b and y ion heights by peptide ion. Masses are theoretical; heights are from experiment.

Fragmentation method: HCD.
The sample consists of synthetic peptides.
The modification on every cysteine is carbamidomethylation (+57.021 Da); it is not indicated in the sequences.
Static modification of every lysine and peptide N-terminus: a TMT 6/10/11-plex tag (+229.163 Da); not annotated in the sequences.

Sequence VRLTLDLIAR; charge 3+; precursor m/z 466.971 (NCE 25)
175.119: 270 = y1; 236.666: 10 = y4(2+); 243.174: 110 = b2(2+); 246.156: 40 = y2; 294.179: 20 = y5(2+);
299.716: 30 = b3(2+); 329.239: 20 = b1; 350.239: 30 = b4(2+); 359.240: 100 = y3; 406.781: 20 = b5(2+);
464.295: 999 = b6(2+); 472.324: 480 = y4; 520.837: 250 = b7(2+); 577.379: 370 = b8(2+); 587.351: 220 = y5;
612.898: 400 = b9(2+); 700.435: 90 = y6; 801.483: 50 = y7; 914.567: 30 = y8; 927.582: 10 = b6;
1040.667: 40 = b7

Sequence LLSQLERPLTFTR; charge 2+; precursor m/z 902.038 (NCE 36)
175.119: 480 = y1; 276.167: 60 = y2; 343.254: 999 = b1; 423.235: 50 = y3; 456.338: 599 = b2;
524.283: 70 = y4; 543.370: 330 = b3; 671.429: 180 = b4; 674.373: 50 = y11(2+); 730.915: 50 = y12(2+);
734.420: 330 = y6; 764.458: 60 = b11(2+); 784.513: 170 = b5; 814.982: 140 = b12(2+); 890.521: 170 = y7;
913.556: 310 = b6; 1069.657: 160 = b7; 1132.647: 50 = y9; 1347.738: 60 = y11; 1628.957: 190 = b12

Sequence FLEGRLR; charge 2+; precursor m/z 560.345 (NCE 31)
175.119: 799 = y1; 288.203: 270 = y2; 377.239: 559 = b1; 416.748: 260 = b5(2+); 444.304: 50 = y3;
490.323: 340 = b2; 501.326: 639 = y4; 619.365: 999 = b3; 630.368: 200 = y5; 676.387: 130 = b4;
743.452: 390 = y6; 832.488: 310 = b5

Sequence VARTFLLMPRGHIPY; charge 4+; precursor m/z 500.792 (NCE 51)
182.081: 70 = y1; 278.692: 150 = b3(2+); 279.134: 999 = y2; 329.239: 200 = b1; 400.276: 140 = b2;
402.750: 130 = b5(2+); 459.292: 260 = b6(2+); 472.290: 90 = b10(3+); 491.297: 20 = b11(3+); 515.834: 310 = b7(2+);
536.983: 10 = b12(3+); 556.377: 20 = b3; 581.354: 150 = b8(2+); 629.881: 30 = b9(2+); 657.424: 10 = b4;
707.931: 20 = b10(2+); 736.442: 20 = b11(2+); 804.493: 20 = b5; 917.577: 40 = b6; 1030.661: 60 = b7;
1161.702: 30 = b8

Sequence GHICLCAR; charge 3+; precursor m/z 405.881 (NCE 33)
175.119: 160 = y1; 212.629: 160 = b2(2+); 246.156: 60 = y2; 269.171: 20 = b3(2+); 287.192: 220 = b1;
340.154: 20 = y5(2+); 349.186: 100 = b4(2+); 405.728: 30 = b5(2+); 406.187: 230 = y3; 424.251: 999 = b2;
519.271: 330 = y4; 521.262: 20 = b7(2+); 537.335: 130 = b3; 679.301: 529 = y5; 697.365: 20 = b4;
792.385: 60 = y6

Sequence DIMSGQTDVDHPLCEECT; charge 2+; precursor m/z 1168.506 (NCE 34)
280.096: 60 = y2; 345.197: 669 = b1; 409.139: 40 = y3; 458.281: 410 = b2; 589.322: 410 = b3;
630.255: 20 = y10(2+); 676.354: 260 = b4; 698.212: 60 = y5; 714.835: 470 = b11(2+); 733.375: 140 = b5;
763.361: 190 = b12(2+); 819.903: 220 = b13(2+); 861.434: 300 = b6; 899.919: 120 = b14(2+); 908.349: 380 = y7;
962.481: 100 = b7; 964.440: 110 = b15(2+); 1028.961: 130 = b16(2+); 1045.408: 120 = y8; 1077.508: 599 = b8;
1108.977: 50 = b17(2+); 1160.435: 30 = y9; 1176.577: 170 = b9; 1259.503: 40 = y10; 1291.604: 999 = b10;
1428.663: 240 = b11

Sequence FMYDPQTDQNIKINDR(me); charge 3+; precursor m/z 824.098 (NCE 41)
189.135: 579 = y1; 304.162: 30 = y2; 377.239: 460 = b1; 418.204: 60 = y3; 444.777: 20 = y5(2+);
501.319: 20 = y6(2+); 508.279: 370 = b2; 531.289: 80 = y4; 558.340: 20 = y7(2+); 622.370: 150 = y8(2+);
671.342: 170 = b3; 679.883: 20 = y9(2+); 730.407: 30 = y10(2+); 786.369: 999 = b4; 794.436: 20 = y11(2+);
842.963: 160 = y12(2+); 883.422: 20 = b5; 888.546: 50 = y5; 1001.630: 20 = y6; 1011.481: 30 = b6;
1115.673: 30 = y7; 1227.555: 30 = b8; 1243.732: 40 = y8; 1358.759: 10 = y9; 1459.807: 30 = y10;
1684.918: 30 = y12

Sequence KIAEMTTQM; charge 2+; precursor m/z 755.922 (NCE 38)
150.058: 100 = y1; 278.117: 60 = y2; 450.800: 999 = b4(2+); 516.320: 599 = b5(2+); 566.844: 450 = b6(2+);
587.428: 340 = b1; 617.367: 180 = b7(2+); 681.397: 90 = b8(2+); 700.512: 120 = b2; 771.549: 110 = b3;
900.592: 300 = b4; 1031.632: 130 = b5; 1132.680: 60 = b6

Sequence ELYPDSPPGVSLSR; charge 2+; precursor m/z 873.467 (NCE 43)
175.119: 150 = y1; 262.151: 40 = y2; 358.208: 60 = y7(2+); 359.213: 999 = b1; 375.235: 30 = y3;
406.735: 20 = y8(2+); 462.267: 60 = y4; 472.297: 589 = b2; 561.336: 20 = y5; 618.357: 30 = y6;
635.360: 350 = b3; 715.410: 80 = y7; 812.462: 200 = y8; 847.440: 180 = b5; 899.495: 599 = y9;
934.472: 80 = b6; 1014.521: 20 = y10; 1111.574: 140 = y11; 1274.638: 30 = y12; 1387.722: 20 = y13